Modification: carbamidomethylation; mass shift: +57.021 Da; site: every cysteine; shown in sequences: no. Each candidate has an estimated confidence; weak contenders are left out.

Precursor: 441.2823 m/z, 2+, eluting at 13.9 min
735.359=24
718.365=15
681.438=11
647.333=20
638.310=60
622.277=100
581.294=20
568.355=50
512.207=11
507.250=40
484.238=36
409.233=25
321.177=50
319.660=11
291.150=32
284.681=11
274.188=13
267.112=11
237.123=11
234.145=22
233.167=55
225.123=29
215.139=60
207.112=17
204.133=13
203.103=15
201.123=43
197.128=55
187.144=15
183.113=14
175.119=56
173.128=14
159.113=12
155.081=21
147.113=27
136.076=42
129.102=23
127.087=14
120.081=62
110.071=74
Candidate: VTLPARPK
Confidence: 90%
Molecular formula: C40H72N12O10; Calculated mass: 880.5494 Da; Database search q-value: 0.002; Source protein: Crystallin beta-gamma domain containing 1 (CRYBG1, A0A3Q1MCW7); Location: 634-641; Stretches of unproven order: V1-T2, P4-P7
Fragment annotation: y1-18 (129.102), y1 (147.113), a2 (173.128), b2-18 (183.113), b2 (201.123), y5(2+) (284.681), y5 (568.355), y6 (681.438)
Further peaks fit a co-eluting peptide: ELGPYSSK (2+, m/z 440.72): y2 (234.145), y3 (321.177), y4 (484.238), y5 (581.294), y6 (638.310)

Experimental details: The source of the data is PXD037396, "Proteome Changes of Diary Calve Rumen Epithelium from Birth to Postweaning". The analysed material came from Bos taurus. Sample conditions: strain: Holstein; material: rumen epithelium. For digestion, trypsin was used. Instrument: Q Exactive HF; fragmentation: HCD.